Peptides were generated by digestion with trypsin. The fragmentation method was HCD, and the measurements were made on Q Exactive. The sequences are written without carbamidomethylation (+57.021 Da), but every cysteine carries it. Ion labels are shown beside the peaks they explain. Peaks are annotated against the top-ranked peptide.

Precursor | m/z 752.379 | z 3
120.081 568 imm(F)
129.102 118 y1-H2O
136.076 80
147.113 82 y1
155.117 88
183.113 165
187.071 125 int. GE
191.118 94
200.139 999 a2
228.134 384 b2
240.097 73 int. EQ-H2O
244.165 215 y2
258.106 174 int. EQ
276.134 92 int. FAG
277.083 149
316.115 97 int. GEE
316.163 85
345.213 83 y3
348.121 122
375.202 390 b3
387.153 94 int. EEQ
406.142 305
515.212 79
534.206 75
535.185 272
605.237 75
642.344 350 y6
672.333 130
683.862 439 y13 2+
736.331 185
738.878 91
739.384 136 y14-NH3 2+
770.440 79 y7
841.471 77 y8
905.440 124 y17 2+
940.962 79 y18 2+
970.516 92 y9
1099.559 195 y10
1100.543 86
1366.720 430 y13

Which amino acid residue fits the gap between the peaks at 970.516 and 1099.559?
Gap 129.043: glutamate (E), residue mass 129.043.

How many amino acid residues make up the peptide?
It contains 21 residues.

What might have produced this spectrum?
NLFAGEEQPAVEEAKPAETPK - 99%

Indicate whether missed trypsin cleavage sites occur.
No site was missed.